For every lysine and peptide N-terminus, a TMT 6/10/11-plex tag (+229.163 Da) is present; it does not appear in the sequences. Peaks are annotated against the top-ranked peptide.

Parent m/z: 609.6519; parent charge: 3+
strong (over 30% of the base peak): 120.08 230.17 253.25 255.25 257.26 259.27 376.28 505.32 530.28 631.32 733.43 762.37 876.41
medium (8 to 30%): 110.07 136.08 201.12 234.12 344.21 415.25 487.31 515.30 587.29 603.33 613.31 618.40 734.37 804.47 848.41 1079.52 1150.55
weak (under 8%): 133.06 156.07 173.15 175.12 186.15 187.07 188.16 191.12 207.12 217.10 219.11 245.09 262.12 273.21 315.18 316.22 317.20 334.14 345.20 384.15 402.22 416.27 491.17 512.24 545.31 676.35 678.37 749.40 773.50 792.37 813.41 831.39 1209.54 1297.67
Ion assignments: {"imm(F)": 120.08, "internal AD": 187.07, "internal FA-CO": 191.12, "internal FA": 219.11, "cleaved tag": 230.17, "internal NF-CO": 234.12, "internal NF": 262.12, "a1": 316.22, "internal FAD": 334.14, "b1": 344.21, "y1": 376.28, "b2": 415.25, "y2-H2O": 487.31, "y2": 505.32, "b3": 530.28, "a4": 603.33, "b4-H2O": 613.31, "y3": 618.40, "b4": 631.32, "y4": 733.43, "a5": 734.37, "b5": 762.37, "y5": 804.47, "a6": 848.41, "b6": 876.41, "b9": 1209.54, "y9": 1297.67}
Match: NADTMNFADIEK [confident, 99%]
Elemental formula: C73[13C]8H129N17[15N]2O26S; Error: +2.9 ppm; Share of listed intensity explained: 62%; Bond coverage: 11 of 11; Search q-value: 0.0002; From protein: dihydrolipoyllysine-residue succinyltransferase (KIW84_020321, A0A9D4Y522); Neutral mass: 1825.934 Da; Order taken from the database: none

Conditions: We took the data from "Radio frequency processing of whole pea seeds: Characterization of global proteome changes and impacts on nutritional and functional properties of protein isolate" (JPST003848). The analysed material came from Lathyrus oleraceus subsp. oleraceus. Recorded for this sample: material: seed protein isolate. Enzyme: trypsin. The experiment used Q Exactive as its mass spectrometer.